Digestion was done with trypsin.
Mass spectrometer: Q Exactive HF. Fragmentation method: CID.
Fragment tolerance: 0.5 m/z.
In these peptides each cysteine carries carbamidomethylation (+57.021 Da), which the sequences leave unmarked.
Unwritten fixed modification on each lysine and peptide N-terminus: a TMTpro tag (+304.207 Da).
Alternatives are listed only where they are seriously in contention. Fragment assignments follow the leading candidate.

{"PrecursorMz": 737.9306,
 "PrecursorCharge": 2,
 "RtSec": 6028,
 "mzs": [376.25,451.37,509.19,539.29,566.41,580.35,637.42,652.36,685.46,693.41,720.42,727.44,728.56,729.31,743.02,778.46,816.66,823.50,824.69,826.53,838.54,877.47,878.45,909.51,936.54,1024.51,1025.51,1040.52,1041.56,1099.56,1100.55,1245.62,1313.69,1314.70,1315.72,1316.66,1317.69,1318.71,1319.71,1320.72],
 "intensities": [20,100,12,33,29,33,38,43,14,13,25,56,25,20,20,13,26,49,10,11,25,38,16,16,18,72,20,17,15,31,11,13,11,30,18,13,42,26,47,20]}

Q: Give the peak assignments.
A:
451.37  y1
566.41  y2
637.42  y3
823.50  y4
936.54  y5
1099.56  y6
376.25  b1
539.29  b2
652.36  b3
838.54  b4
909.51  b5
1024.51  b6
824.69  y4+i
1025.51  b6+i
1100.55  y6+i

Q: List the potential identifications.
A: AYLWADK, probability 99%

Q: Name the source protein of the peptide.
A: Splicing factor Cactin (CACTIN, Q8WUQ7), residues 631 to 637.

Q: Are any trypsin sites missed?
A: Missed cleavages: none.